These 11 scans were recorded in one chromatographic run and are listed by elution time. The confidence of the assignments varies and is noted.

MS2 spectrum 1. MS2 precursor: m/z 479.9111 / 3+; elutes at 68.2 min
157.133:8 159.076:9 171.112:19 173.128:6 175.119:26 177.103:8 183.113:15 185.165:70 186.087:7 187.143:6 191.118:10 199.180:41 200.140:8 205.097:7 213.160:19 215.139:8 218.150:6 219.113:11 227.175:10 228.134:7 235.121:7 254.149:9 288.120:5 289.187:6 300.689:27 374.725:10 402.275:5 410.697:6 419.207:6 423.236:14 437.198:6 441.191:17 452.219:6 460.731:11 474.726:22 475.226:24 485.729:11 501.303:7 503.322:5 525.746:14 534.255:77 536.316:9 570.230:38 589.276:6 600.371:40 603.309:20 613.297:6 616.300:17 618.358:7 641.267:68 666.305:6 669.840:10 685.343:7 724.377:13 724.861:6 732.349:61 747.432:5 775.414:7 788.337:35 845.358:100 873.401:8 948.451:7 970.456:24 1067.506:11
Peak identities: y4 (452.219) | y5 +H (589.276) | y7 +HF (873.401) | y7²⁺ (437.198) | y8 +P (970.456) | y8²⁺ (485.729) | y9 +P (1067.506) | y9²⁺ (534.255) | y11²⁺ +SA (613.297) | y12²⁺ +L (669.840) | b2 +VL (213.160) | y3-NH3 (288.120) | y9-NH3²⁺ (525.746) | a2 (185.165) | PPHFH internal (616.300)
Best match: VLSAPPHFHFGQT
Estimated confidence: 0.99
Mods: none | Share of listed intensity explained: 26% | Residues whose order the peaks leave open: S3-A4, H7-F8, F10-T13

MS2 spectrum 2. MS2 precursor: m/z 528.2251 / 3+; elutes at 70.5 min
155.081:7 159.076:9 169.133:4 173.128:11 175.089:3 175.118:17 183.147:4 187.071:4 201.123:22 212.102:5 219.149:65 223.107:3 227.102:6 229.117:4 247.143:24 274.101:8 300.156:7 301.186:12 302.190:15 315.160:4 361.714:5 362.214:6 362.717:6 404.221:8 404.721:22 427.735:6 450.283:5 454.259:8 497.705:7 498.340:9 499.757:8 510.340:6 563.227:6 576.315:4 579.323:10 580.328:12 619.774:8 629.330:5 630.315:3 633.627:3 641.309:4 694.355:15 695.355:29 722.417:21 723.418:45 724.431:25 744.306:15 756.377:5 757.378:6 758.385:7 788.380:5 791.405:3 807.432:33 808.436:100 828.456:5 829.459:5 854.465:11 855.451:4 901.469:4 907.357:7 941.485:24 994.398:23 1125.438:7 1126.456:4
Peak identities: y1 +R (175.118) | y5 (641.309) | y6 +C (744.306) | y7 +Y (907.357) | y8 +S (994.398) | y8²⁺ (497.705) | y9 +M (1125.438) | y9²⁺ (563.227) | y10²⁺ +L (619.774) | b2 +AS (159.076) | b3-H2O (212.102)
Best match: ASADLMSYCEEHAR
Estimated confidence: 0.90
Mods: none | Share of listed intensity explained: 14% | From protein: Guanine nucleotide-binding protein subunit gamma (Gng12, G3I7T9) | Residues whose order the peaks leave open: A1-S2, A3-D4, E10-A13

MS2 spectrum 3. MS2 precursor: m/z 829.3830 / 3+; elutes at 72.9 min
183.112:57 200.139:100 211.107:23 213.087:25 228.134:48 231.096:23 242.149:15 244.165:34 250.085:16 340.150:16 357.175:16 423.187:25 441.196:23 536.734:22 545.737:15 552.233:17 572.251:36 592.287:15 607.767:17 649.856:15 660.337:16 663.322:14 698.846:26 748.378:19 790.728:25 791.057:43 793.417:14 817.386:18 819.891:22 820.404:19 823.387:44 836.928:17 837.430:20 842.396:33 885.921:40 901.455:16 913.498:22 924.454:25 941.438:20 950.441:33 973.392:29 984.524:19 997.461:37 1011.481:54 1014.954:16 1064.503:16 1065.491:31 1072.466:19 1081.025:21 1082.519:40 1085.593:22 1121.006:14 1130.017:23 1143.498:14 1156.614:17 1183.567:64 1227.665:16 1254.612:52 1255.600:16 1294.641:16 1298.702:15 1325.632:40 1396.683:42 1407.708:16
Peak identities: y2 +PK (244.165) | y7 (837.430) | y8 +S (924.454) | y9 +S (1011.481) | y10 +A (1082.519) | y11 +T (1183.567) | y11²⁺ (592.287) | y12 +A (1254.612) | y13 +A (1325.632) | y13²⁺ (663.322) | y14 +A (1396.683) | y14²⁺ (698.846) | y15²⁺ +V (748.378) | y17²⁺ +GM (842.396) | y18²⁺ +S (885.921) | y19²⁺ +E (950.441) | y20²⁺ +E (1014.954) | y21²⁺ +T (1065.491) | y22²⁺ +E (1130.017) | b2 +QV (228.134) | b3 +E (357.175) | y7-NH3 (820.404) | y9-H3PO4 (913.498) | y10-H2O (1064.503) | y11-H3PO4 (1085.593) | y12-H3PO4 (1156.614) | y13-H3PO4 (1227.665) | y14-H3PO4 (1298.702) | y14-H3PO4²⁺ (649.856) | y17-H3PO4²⁺ (793.417) | y18-H3PO4²⁺ (836.928) | y19-H3PO4²⁺ (901.455) | y19-H2O²⁺ (941.438) | y22-H3PO4²⁺ (1081.025) | y22-H2O²⁺ (1121.006) | b2-NH3 (211.107) | b3-NH3 (340.150) | b4-NH3 (441.196) | b9-H2O (973.392) | b10-H2O (1072.466) | b11-H2O (1143.498) | a2 (200.139) | prec-H2O³⁺ (823.387) | ET-H2O internal (213.087) | ET internal (231.096) | VAA internal (242.149)
Best match: QVETEESGMVAAATASSNLKAS[Phospho]PK
Estimated confidence: 0.90
Mods: phosphorylation on S22 | Share of listed intensity explained: 74% | Residues whose order the peaks leave open: Q1-V2, G8-M9, N18-S22, P23-K24

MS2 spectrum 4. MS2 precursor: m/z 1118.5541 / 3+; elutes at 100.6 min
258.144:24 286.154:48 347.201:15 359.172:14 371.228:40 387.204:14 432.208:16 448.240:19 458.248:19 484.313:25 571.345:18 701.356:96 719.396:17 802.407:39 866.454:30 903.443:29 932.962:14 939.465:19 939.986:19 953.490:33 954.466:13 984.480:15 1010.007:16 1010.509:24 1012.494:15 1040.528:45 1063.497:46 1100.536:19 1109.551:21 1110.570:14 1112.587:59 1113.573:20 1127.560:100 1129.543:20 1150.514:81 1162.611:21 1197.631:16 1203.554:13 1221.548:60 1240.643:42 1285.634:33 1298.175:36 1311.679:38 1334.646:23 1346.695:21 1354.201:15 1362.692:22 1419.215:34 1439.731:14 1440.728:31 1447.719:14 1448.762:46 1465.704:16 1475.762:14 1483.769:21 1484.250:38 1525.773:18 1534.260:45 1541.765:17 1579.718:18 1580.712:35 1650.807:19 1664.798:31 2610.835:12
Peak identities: y4 (448.240) | y7 +SLA (719.396) | y8 +F (866.454) | y9 +S (953.490) | y10 +S (1040.528) | y11 +S (1127.560) | y12 +L (1240.643) | y13 +A (1311.679) | y14 +E (1440.728) | y15 +T (1541.765) | y21²⁺ (1112.587) | y23²⁺ +AV (1197.631) | y25²⁺ +NS (1298.175) | y27²⁺ +NQ (1419.215) | y29²⁺ +TE (1534.260) | b2 +VW (286.154) | b3 +T (387.204) | b10 (1129.543) | b11 +R (1285.634) | b20²⁺ (1113.573) | y11-H2O (1109.551) | y29-NH3²⁺ (1525.773) | b18-H2O²⁺ (1012.494) | SAV internal (258.144)
Best match: VWTENQNSAVRPLQTSTEALSSSFSLAETAK via the M+1 peak
Estimated confidence: 0.99
Mods: none | Share of listed intensity explained: 43% | Residues whose order the peaks leave open: V1-W2, N5-Q6, N7-S8, A9-V10, P12-S16, S25-A27, E28-K31

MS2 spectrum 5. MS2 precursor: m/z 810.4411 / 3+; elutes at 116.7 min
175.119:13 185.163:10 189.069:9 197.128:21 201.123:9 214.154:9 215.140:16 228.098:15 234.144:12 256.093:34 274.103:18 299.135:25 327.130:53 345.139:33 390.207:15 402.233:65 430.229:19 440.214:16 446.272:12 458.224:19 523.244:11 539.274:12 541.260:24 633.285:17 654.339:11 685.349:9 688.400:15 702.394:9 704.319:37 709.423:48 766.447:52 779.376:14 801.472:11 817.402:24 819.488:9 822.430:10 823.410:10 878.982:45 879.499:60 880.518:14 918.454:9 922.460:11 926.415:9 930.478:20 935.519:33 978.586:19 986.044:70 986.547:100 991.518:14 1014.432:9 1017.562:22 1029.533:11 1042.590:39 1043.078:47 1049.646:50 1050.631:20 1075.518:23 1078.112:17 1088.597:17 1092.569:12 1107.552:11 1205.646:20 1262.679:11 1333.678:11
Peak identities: y2 +SK (234.144) | y4 +PA (402.233) | y7 +PPL (709.423) | y8 +G (766.447) | y10 +VL (978.586) | y11 +A (1049.646) | y16²⁺ (822.430) | y17²⁺ +L (878.982) | y18²⁺ +I (935.519) | y19²⁺ +T (986.044) | y20²⁺ +L (1042.590) | y21²⁺ +A (1078.112) | b3 +N[Deamidated]GT (274.103) | b4 +A (345.139) | b5 +L (458.224) | b3-H2O (256.093) | b4-H2O (327.130) | b5-H2O (440.214) | b6-H2O (541.260) | b7-H2O (654.339) | b16-NH3²⁺ (823.410) | a5 (430.229) | LT-H2O internal (197.128) | LT internal (215.140) | y19²⁺+i (986.547)
Best match: N[Deamidated]GTALTILDQDHVAVLGPPLPASK via the M+1 peak
Estimated confidence: 0.90
Mods: deamidation on N1 | Share of listed intensity explained: 57% | From protein: Nucleolar protein 11 isoform X5 (Nol11, A0A9J7GB79) | Residues whose order the peaks leave open: N1-T3, D9-V13, V15-L16, P18-L20, P21-A22, S23-K24

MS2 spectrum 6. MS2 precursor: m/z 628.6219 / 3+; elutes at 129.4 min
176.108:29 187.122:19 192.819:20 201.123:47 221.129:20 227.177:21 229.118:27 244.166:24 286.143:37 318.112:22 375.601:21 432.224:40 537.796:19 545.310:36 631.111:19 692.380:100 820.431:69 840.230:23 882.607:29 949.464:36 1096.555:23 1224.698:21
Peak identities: y3 +QER (432.224) | y4 +L (545.310) | y5 +F (692.380) | y8 +FEQ (1096.555) | b3 +DGI (286.143)
Best match: DGIMDAANFEQFLQER
Estimated confidence: 0.90
Mods: none | Share of listed intensity explained: 34% | From protein: Large ribosomal subunit protein eL22 (Rpl22, A0A3L7IA10) | Residues whose order the peaks leave open: D1-I3, M4-N8, F9-Q11, Q14-R16

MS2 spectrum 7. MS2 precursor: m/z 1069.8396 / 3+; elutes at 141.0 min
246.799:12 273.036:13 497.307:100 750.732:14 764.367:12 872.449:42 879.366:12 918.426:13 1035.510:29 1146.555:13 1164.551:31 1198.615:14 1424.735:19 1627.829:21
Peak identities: y5 (497.307) | y8 +PYD (872.449) | y9 +Y (1035.510) | b11 (1164.551) | b11-H2O (1146.555)
Best match: ALIDMYSEGLADLNEM[Oxidation]FIEYPYDPPGVK via the M+1 peak
Estimated confidence: 0.30
Close rivals: ALIDM[Oxidation]YSEGLADLNEMFIEYPYDPPGVK via the M+1 peak, 0.30; another sequence or form, 0.40

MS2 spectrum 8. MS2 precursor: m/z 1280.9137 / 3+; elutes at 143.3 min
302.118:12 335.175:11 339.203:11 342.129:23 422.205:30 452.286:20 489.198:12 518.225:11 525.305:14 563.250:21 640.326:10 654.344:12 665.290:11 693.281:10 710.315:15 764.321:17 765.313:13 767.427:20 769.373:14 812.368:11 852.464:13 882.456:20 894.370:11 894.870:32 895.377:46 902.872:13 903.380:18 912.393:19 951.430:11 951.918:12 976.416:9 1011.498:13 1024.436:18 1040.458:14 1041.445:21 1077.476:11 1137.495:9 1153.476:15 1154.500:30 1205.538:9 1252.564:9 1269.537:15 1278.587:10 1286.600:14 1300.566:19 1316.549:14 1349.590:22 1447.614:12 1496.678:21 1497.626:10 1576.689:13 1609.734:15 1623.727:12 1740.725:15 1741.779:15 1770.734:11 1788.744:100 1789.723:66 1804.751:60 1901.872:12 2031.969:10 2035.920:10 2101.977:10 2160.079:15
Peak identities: y3 +MGK (335.175) | y4 +S (422.205) | y9 (1024.436) | y10 +E (1153.476) | y11 +F (1300.566) | y12 +F (1447.614) | y13 +E (1576.689) | y15 +PD (1788.744) | y15²⁺ (894.870) | y16²⁺ +L (951.430) | b5 (563.250) | b6 +F (710.315) | b8 +AM (912.393) | b9 +E (1041.445) | b10 +I (1154.500) | b11 +D (1269.537) | y15-H2O (1770.734) | b6-NH3 (693.281) | b7-NH3 (764.321) | b8-H2O (894.370) | b8-NH3 (895.377) | b10-NH3 (1137.495) | PDE internal (342.129) | MEID internal (489.198) | PDEFFE internal (765.313)
Best match: GYDNLFAMEIDP[Oxidation]SLGVAELPDEFFEEDNMLSMGK via the M+1 peak
Estimated confidence: 0.70
Close rivals: GYDNLFAMEIDPSLGVAELP[Oxidation]DEFFEEDNMLSMGK via the M+1 peak, 0.20

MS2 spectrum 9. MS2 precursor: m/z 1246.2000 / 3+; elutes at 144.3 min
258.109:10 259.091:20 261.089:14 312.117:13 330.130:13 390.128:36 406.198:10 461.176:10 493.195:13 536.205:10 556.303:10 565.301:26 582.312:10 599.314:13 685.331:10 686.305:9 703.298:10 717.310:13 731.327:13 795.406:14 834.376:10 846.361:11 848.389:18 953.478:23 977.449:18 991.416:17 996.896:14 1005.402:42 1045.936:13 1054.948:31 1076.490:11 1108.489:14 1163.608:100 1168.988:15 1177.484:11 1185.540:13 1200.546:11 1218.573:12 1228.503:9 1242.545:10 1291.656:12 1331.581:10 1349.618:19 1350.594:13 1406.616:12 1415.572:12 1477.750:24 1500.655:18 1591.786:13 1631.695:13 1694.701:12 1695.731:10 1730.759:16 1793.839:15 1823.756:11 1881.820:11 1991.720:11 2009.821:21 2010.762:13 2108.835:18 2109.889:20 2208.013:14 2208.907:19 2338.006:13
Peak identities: b3 +ELY (406.198) | b10 (1218.573) | b11 +M (1349.618) | b14 +DDD (1694.701) | b15 +E (1823.756) | b17 +GE (2009.821) | b17²⁺ (1005.402) | b18 +V (2108.835) | b18²⁺ (1054.948) | b20²⁺ +VE (1168.988) | b29²⁺ (1730.759) | y3-H2O (258.109) | b10-H2O (1200.546) | b17-NH3²⁺ (996.896) | b18-H2O²⁺ (1045.936) | VDD internal (330.130) | YVDD internal (493.195)
Best match: ELYSFAQEHLMDDDEGEVVEYVDDLLEM[Oxidation]EEAG via the M+1 peak
Estimated confidence: 0.85
Close rivals: another sequence or form, 0.15
Mods: oxidation on M28 | Share of listed intensity explained: 27% | Residues whose order the peaks leave open: E1-Y3, S4-L10, G16-E17, V19-E20, Y21-E29, E30-G32

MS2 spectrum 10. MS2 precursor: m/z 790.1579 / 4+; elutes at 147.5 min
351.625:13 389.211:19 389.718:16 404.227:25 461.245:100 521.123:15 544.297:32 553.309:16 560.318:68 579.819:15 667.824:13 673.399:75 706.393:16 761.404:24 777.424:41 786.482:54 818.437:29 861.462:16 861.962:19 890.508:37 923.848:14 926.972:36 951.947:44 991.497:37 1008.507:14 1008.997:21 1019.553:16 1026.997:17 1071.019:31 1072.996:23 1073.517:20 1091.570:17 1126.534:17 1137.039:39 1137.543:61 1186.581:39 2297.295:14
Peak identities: y4 (404.227) | y5 +G (461.245) | y6 +V (560.318) | y7 +L (673.399) | y8 +I (786.482) | y14²⁺ (761.404) | y16²⁺ +SL (861.462) | y17²⁺ +M (926.972) | y18²⁺ +E (991.497) | y19²⁺ +A (1026.997) | b7 (706.393) | b8 +A (777.424) | b9 +L (890.508) | y16²⁺+i (861.962)
Best match: VPGPVQQALQSAEMSLDEIEQVILVGGATR with a sodium ion in place of a proton (+21.982 Da); the site is not settled
Estimated confidence: 0.40
Close rivals: another sequence or form, 0.60

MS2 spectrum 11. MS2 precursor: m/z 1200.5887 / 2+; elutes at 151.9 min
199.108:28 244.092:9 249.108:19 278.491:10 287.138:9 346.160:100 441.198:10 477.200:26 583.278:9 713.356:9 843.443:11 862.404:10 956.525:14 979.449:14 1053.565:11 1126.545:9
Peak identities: y2 +TE (249.108) | y3 +P (346.160) | y4 +M (477.200) | y8 (862.404) | b3 +GGE (244.092) | b6 +EPL (583.278) | b11 (1126.545) | PT internal (199.108) | TGQ internal (287.138)
Best match: GGEEPLPEGLFWLLVTGQMPTE
Estimated confidence: 0.90
Mods: none | Share of listed intensity explained: 74% | From protein: Citrate synthase (Cs, A0A9J7F5P3) | Residues whose order the peaks leave open: G1-E3, E4-L6, P7-F11, W12-L14, V15-Q18, T21-E22

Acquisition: This sample is of Cricetulus griseus origin. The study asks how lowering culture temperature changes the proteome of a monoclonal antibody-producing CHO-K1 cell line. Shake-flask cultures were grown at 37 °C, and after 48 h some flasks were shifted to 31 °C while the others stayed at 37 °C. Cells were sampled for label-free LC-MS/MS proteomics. Recorded for this sample: strain: CHO-K1 (monoclonal antibody producing); material: cells; medium: SFM-II; treatment: 37 °C (no shift). The proteins were cleaved with trypsin. Tandem mass spectra were obtained on Orbitrap Eclipse by means of HCD fragmentation.